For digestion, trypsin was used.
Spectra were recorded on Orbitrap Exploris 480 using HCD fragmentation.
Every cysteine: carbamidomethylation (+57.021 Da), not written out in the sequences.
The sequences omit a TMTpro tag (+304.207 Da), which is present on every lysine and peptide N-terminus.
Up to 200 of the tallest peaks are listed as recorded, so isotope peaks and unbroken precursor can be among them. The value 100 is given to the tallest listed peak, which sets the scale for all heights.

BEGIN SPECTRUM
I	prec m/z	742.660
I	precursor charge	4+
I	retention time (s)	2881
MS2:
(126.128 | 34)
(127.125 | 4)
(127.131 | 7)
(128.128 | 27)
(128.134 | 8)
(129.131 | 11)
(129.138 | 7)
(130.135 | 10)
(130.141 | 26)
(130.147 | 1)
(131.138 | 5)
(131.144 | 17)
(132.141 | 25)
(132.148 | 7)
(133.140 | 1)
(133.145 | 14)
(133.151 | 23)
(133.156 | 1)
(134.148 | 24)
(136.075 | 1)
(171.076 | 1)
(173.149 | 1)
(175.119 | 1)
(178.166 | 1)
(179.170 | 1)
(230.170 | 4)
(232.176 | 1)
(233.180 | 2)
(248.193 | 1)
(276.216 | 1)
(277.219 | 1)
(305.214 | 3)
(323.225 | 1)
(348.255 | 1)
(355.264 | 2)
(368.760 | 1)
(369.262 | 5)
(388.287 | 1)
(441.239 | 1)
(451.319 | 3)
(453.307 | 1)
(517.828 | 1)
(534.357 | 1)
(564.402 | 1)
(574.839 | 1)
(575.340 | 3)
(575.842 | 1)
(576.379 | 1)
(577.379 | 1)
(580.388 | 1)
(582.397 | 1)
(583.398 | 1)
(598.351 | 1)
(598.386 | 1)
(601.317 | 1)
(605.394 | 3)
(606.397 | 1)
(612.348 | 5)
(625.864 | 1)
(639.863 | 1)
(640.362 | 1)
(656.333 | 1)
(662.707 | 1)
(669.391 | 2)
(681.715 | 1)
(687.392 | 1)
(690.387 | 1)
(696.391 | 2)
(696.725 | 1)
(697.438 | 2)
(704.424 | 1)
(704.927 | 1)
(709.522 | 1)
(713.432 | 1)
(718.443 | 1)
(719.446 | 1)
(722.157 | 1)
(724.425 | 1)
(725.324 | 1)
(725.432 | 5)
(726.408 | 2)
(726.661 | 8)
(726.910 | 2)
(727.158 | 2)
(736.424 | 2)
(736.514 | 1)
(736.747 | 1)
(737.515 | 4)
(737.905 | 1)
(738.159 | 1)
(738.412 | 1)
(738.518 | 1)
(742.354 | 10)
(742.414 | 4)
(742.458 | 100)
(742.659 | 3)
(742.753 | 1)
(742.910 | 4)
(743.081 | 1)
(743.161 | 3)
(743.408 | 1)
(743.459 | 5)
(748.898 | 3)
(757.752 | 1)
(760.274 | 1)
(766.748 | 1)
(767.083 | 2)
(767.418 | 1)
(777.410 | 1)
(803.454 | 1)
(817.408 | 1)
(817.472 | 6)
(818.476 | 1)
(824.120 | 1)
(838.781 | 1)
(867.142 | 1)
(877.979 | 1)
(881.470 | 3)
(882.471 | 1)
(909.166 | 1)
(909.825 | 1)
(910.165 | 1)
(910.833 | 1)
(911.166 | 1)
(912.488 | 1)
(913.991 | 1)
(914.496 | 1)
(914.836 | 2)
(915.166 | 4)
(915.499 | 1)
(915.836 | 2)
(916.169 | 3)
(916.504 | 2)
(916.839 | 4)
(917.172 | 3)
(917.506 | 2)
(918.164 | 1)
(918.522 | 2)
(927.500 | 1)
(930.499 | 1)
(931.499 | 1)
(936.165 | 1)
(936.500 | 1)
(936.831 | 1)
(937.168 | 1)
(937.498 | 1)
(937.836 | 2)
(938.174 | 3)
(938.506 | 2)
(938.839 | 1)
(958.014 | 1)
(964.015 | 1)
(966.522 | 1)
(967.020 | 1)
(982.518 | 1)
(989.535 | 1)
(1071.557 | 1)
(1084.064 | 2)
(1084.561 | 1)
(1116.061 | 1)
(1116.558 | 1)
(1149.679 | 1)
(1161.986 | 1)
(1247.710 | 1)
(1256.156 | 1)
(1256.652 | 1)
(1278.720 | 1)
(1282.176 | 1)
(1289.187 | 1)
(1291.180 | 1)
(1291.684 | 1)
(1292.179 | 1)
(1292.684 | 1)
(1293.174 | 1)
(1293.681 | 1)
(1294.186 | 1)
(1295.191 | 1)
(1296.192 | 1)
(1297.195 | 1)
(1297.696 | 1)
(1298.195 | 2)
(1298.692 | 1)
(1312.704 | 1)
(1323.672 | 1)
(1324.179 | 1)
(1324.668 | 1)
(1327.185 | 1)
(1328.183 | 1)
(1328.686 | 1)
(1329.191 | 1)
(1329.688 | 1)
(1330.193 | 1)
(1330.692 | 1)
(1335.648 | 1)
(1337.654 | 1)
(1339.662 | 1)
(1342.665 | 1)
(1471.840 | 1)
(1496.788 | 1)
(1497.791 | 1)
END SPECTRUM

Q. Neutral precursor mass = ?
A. 2966.611 Da, i.e. (m/z − 1.00728) × 4.

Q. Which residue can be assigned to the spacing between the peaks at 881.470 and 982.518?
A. Peak-to-peak difference 101.048; matches threonine (T), residue mass 101.048.

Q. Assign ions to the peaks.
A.
- reporter, 126.128
- reporter, 128.128
- reporter, 130.141
- reporter, 132.141
- reporter, 134.148
- reporter, 133.151
- reporter, 131.144
- reporter, 133.145
- reporter, 129.131
- reporter, 130.135
- reporter, 128.134
- precursor-CH4SO⁴⁺, 726.661
- reporter, 129.138
- reporter, 132.148
- reporter, 127.131
- y5-CH4SO, 817.472
- reporter, 131.138
- b1²⁺, 369.262
- precursor⁴⁺ 13C, 742.910
- b1, 737.515
- reporter, 127.125
- tag ion, 305.214
- b7²⁺, 748.898
- b5²⁺, 575.340
- precursor⁴⁺, 742.659
- y3-CH4SO, 605.394
- y5, 881.470
- y1, 451.319
- precursor⁴⁺ 13C2, 743.161
- b10³⁺, 696.391
- precursor-CH4SO⁴⁺ 13C, 726.910
- b12³⁺, 767.083
- y6-CH4SO, 918.522
- y3, 669.391
- precursor-CH4SO⁴⁺ 13C2, 727.158
- y8²⁺, 736.424
- y14-CH4SO²⁺, 1084.064
- b7, 1496.788
- y8-CH4SO²⁺, 704.424
- b9³⁺, 662.707
- b4²⁺, 517.828
- y2-CH4SO, 534.357
- y5-CH4SO 13C, 818.476
- b6²⁺, 639.863
- y6, 982.518
- precursor-H2O⁴⁺, 738.159
- y8-CH4SO²⁺ 13C, 704.927
- y5 13C, 882.471
- b5, 1149.679
- b5²⁺ 13C, 575.842
- y14-CH4SO²⁺ 13C, 1084.561
- b12³⁺ 13C, 767.418
- y14²⁺, 1116.061
- y5²⁺, 441.239
- b8²⁺, 777.410
- int. PAEDEW(+31.99), 760.274
- reporter, 133.140
- b6, 1278.720
- y3-CH4SO 13C, 606.397
- y8, 1471.840
- precursor⁴⁺ 13C3, 743.408
- y14²⁺ 13C, 1116.558
- a1, 709.522
- reporter, 133.156
- b6²⁺ 13C, 640.362
- b10³⁺ 13C, 696.725
- precursor-H2O⁴⁺ 13C, 738.412
- b7 13C, 1497.791
- reporter, 130.147
- y2, 598.351
- b3²⁺, 453.307

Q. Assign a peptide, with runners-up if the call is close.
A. KPAEDEW(+31.99)GKTPDAM(+15.99)K
Assignment confidence: 90%
Close rivals: none

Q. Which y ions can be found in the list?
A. y1, y2, y3, y5, y6, y8 and y14.